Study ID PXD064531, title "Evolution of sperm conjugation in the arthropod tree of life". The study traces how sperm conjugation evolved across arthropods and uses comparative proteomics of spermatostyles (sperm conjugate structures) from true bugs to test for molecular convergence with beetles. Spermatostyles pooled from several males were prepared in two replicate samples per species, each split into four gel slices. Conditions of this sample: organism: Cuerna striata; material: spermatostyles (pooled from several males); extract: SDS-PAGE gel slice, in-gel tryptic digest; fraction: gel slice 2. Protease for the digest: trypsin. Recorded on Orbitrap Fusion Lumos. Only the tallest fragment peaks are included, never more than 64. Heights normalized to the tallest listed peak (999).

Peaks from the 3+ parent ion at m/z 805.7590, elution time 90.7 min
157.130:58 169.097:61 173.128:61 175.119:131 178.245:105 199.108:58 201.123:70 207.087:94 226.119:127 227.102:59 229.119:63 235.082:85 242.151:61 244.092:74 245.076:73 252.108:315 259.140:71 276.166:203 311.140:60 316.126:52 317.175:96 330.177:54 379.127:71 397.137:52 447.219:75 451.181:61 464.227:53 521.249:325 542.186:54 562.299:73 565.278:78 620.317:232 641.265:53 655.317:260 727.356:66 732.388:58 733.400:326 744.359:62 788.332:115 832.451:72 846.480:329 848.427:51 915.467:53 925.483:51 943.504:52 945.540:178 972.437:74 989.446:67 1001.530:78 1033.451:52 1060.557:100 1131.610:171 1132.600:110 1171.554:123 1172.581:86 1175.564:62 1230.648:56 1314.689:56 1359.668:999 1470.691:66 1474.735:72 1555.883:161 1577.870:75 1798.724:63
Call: ALQDAEVSKNDIGEVLLVGGMTR, confident
Mods: none
Formula: C102H175N29O36S
Precursor mass error: +3.2 ppm
Matched intensity: 33%
Backbone bonds with an ion: 11 of 22
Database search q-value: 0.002
Source protein: Heat shock 70 kDa protein cognate 5 (g.26036, A0A1B6FSQ0)
Residues: 374-396
Precursor neutral mass: 2414.255 Da
Stretches of unproven order: A1-V7, S8-D11, G13-E14, G20-M21
Peak identities: 157.130: a2, 175.119: y1, 259.140: y2-NH3, 276.166: y2, 330.177: internal SKN, 464.227: y4, 521.249: y5, 620.317: y6, 727.356: b7, 733.400: y7, 846.480: y8, 945.540: y9, 1131.610: y11, 1171.554: b11, 1470.691: b14